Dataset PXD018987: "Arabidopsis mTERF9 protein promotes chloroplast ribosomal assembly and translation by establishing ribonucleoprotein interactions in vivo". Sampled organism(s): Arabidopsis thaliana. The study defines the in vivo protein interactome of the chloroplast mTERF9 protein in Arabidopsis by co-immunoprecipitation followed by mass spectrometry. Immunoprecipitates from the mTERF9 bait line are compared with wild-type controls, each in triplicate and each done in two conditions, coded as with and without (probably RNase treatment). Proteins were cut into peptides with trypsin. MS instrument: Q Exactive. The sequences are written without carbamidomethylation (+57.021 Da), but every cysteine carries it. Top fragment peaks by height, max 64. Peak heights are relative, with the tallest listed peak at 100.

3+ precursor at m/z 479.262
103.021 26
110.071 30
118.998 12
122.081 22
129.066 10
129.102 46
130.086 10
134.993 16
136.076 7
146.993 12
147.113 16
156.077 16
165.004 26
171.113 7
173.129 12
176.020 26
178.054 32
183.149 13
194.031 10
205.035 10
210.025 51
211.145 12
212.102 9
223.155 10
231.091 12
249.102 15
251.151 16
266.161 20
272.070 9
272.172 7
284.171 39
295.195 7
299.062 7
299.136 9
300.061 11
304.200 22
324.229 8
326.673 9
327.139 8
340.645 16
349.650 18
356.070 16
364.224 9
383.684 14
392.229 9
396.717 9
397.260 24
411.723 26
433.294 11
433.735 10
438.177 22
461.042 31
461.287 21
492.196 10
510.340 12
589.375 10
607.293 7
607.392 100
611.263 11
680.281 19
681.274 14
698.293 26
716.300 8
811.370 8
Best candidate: ECKPNSLPILHK (confidence 99%)
Elemental formula: C63H106N18O18S | Monoisotopic mass: 1434.7653 Da
Fragment matches:
103.021 26 n/a
110.071 30 imm. H
118.998 12 n/a
122.081 22 n/a
129.066 10 n/a
129.102 46 y(1)-H2O
130.086 10 y(1)-NH3
134.993 16 n/a
136.076 7 n/a
146.993 12 n/a
147.113 16 y(1)
156.077 16 n/a
165.004 26 n/a
171.113 7 n/a
173.129 12 n/a
176.020 26 n/a
178.054 32 n/a
183.149 13 n/a
194.031 10 n/a
205.035 10 n/a
210.025 51 n/a
211.145 12 n/a
212.102 9 n/a
223.155 10 n/a
231.091 12 n/a
249.102 15 n/a
251.151 16 n/a
266.161 20 y(2)-H2O
272.070 9 b(2)-H2O
272.172 7 n/a
284.171 39 y(2)
295.195 7 n/a
299.062 7 n/a
299.136 9 int(PNS)
300.061 11 n/a
304.200 22 y(5)^2
324.229 8 int(LPI)
326.673 9 n/a
327.139 8 n/a
340.645 16 n/a
349.650 18 b(6)-H2O^2
356.070 16 n/a
364.224 9 n/a
383.684 14 n/a
392.229 9 n/a
396.717 9 n/a
397.260 24 y(3)
411.723 26 n/a
433.294 11 n/a
433.735 10 n/a
438.177 22 n/a
461.042 31 n/a
461.287 21 int(PILH)
492.196 10 n/a
510.340 12 y(4)
589.375 10 n/a
607.293 7 n/a
607.392 100 y(5)
611.263 11 b(5)-H2O
680.281 19 n/a
681.274 14 n/a
698.293 26 b(6)-H2O
716.300 8 b(6)
811.370 8 b(7)-H2O